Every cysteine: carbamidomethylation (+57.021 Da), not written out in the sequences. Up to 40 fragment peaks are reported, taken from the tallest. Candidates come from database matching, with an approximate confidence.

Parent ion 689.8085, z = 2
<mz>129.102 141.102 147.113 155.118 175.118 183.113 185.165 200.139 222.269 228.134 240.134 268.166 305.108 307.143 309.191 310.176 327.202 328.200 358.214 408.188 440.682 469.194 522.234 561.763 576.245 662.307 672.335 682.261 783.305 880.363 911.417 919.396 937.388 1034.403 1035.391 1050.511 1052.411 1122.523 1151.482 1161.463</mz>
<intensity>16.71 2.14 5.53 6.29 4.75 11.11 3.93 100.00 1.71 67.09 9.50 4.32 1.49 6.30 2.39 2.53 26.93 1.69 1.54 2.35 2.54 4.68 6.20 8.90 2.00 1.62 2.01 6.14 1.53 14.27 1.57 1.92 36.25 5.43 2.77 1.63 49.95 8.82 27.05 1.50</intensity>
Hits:
1. NLVDGPTCNTCK (prob. 99%)
Chemical formula: C54H91N17O21S2
Calculated monoisotopic mass: 1377.6017 Da
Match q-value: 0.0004
From protein: Basement membrane-specific heparan sulfate proteoglycan core protein (PSYICH_LOCUS13547, A0A9P0D2X8)
Protein's organism: Psylliodes chrysocephalus
Order not shown by the fragments: N1-L2
Peak identities: 129.102 [y1-H2O+], 147.113 [y1+], 200.139 [a2+], 228.134 [b2+], 307.143 [y2+], 309.191 [b3-H2O+], 310.176 [b3-NH3+], 327.202 [b3+], 408.188 [y3+], 440.682 [y7++], 469.194 [y8++], 522.234 [y4+], 576.245 [y10++], 682.261 [y5+], 783.305 [y6+], 880.363 [y7+], 937.388 [y8+], 1034.403 [y9-H2O+], 1035.391 [y9-NH3+], 1052.411 [y9+], 1151.482 [y10+]

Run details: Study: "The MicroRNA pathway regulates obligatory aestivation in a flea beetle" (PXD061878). The sample originates from Psylliodes chrysocephalus. Experimental condition: material: whole body, adult females (pool of 4). The digest was prepared with trypsin. Spectra from Q Exactive, fragmentation method HCD.